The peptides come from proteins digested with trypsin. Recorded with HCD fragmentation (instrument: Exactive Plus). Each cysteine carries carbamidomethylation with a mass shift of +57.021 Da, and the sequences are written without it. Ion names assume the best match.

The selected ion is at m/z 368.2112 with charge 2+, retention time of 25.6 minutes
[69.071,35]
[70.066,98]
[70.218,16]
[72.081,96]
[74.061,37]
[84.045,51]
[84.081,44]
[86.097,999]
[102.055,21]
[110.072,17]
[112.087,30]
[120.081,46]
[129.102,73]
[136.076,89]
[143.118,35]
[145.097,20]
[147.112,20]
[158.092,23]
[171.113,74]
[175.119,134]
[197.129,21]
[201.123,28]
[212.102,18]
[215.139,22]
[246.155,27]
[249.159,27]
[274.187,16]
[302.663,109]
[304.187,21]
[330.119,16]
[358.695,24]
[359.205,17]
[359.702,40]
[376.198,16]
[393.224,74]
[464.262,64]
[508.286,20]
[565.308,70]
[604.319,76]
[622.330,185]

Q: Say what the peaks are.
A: 175.119 [y1], 246.155 [y2], 393.224 [y3], 464.262 [y4], 565.308 [y5], 622.330 [y6], 171.113 [b2], 158.092 [y1-NH3], 376.198 [y3-NH3], 604.319 [y6-H2O], 302.663 [y6-H2O++], 143.118 [a2], 359.205 [prec-H2O++], 74.061 [imm. T], 86.097 [imm. L/I], 112.087 [imm. R-NH3], 120.081 [imm. F]

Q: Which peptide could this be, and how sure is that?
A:
  IGTAFAR [99%]

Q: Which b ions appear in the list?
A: b2.